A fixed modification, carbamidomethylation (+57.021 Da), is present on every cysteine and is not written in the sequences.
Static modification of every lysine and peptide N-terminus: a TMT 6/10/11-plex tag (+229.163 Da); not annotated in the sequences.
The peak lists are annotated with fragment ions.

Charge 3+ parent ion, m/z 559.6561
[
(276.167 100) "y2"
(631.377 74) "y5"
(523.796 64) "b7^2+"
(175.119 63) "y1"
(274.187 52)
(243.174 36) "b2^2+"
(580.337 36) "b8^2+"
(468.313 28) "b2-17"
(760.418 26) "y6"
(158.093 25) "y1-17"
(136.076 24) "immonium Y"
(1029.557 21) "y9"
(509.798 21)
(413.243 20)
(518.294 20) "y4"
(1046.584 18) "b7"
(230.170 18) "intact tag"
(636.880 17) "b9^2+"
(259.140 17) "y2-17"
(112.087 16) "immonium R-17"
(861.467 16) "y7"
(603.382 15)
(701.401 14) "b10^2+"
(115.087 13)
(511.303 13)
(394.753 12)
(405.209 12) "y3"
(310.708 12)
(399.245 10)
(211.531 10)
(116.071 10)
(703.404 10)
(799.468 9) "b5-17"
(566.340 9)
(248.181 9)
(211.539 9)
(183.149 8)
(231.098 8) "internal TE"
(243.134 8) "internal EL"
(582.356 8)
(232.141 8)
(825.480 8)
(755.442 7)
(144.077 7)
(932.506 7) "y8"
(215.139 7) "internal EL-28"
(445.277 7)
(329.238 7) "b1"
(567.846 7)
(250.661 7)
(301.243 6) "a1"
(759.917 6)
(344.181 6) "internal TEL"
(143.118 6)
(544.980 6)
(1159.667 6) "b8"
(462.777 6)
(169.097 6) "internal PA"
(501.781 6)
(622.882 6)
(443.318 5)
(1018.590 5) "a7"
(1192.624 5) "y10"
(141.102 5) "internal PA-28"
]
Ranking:
1) VRYPATELLETR [99%]
Modifications: only the fixed ones
Elemental formula: C72[13C]4H126N19[15N]O22
Error: +0.3 ppm
Share of listed intensity explained: 69%
Precursor neutral mass: 1675.946 Da
Order not fixed by the main ion series: none

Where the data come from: The sample comes from Synechococcus elongatus PCC 7942 = FACHB-805. Sample details: strain: PCC 7942. The sample was digested using trypsin. These spectra were measured on Q Exactive HF.